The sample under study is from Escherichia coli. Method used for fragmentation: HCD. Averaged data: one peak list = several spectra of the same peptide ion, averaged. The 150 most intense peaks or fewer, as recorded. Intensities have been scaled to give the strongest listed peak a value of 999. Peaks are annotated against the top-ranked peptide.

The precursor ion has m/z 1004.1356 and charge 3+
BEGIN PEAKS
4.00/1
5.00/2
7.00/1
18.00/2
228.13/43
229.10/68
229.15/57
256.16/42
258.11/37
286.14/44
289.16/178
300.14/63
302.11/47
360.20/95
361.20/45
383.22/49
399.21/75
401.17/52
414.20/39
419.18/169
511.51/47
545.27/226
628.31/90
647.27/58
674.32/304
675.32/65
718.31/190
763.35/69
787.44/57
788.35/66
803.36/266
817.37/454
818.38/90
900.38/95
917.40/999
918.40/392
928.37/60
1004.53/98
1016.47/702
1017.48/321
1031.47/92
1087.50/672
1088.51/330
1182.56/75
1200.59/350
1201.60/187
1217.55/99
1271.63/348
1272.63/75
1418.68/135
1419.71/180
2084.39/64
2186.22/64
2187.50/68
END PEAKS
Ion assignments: {"289.16": "y3", "360.20": "y4", "545.27": "y6", "674.32": "y7", "803.36": "y8", "917.40": "y9", "1016.47": "y10", "1087.50": "y11", "1200.59": "y12", "1271.63": "y13", "1418.68": "y14", "1182.56": "y22²⁺", "419.18": "b4", "647.27": "b6", "718.31": "b7", "817.37": "b8", "1031.47": "b10", "1217.55": "b11", "414.20": "y5-NH3", "900.38": "y9-NH3", "286.14": "b3-H2O", "401.17": "b4-H2O", "229.10": "internal PM", "256.16": "internal ALA", "300.14": "internal PMA", "302.11": "internal DW", "399.21": "internal PMAV", "361.20": "y4+i", "675.32": "y7+i", "818.38": "b8+i", "918.40": "y9+i", "1017.48": "y10+i", "1088.51": "y11+i", "1201.60": "y12+i", "1272.63": "y13+i"}
Likeliest peptide: TTTDPMAVVDWIN[Deamidated]M[Oxidation]FALAVNEENAAGGR - very high
Chemical formula: C129H200N34O45S2
Theoretical neutral mass: 3009.3848 Da
Bonds covered: 17 of 27
Protein match: L-serine dehydratase 2 (sdaB, P30744)
Position in protein: 253-280
Order taken from the database: T1-D4, P5-M6, V9-D10, I12-M14, N23-A24, G26-R28